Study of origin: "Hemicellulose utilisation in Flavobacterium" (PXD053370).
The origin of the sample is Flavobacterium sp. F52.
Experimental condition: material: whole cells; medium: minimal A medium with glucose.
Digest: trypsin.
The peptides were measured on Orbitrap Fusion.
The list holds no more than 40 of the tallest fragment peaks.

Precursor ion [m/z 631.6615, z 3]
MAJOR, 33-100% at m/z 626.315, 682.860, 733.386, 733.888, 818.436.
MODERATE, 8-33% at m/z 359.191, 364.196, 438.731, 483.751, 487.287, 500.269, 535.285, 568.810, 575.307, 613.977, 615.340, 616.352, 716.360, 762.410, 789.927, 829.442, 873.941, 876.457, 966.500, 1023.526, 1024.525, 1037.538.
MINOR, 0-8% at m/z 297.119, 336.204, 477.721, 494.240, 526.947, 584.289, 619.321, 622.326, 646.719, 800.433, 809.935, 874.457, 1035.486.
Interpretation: EQGITIDVAHIYFSTAK
Certainty: very high
Matched intensity: 64%
Bond coverage: 11 of 16
Measured neutral mass: 1891.963 Da
Order not shown by the fragments: E1-Q2, Y12-A16
Fragment matches: b3-H2O = 297.119, y8 2+ = 483.751, y5-H2O = 535.285, y10 2+ = 568.810, y11 2+ = 626.315, y12 2+ = 682.860, y6 = 716.360, y13 2+ = 733.386, y13 2+ isotope = 733.888, y14 2+ = 789.927, y15 2+ = 818.436, y7 = 829.442, b16 2+ = 873.941, y8 = 966.500, y9 = 1037.538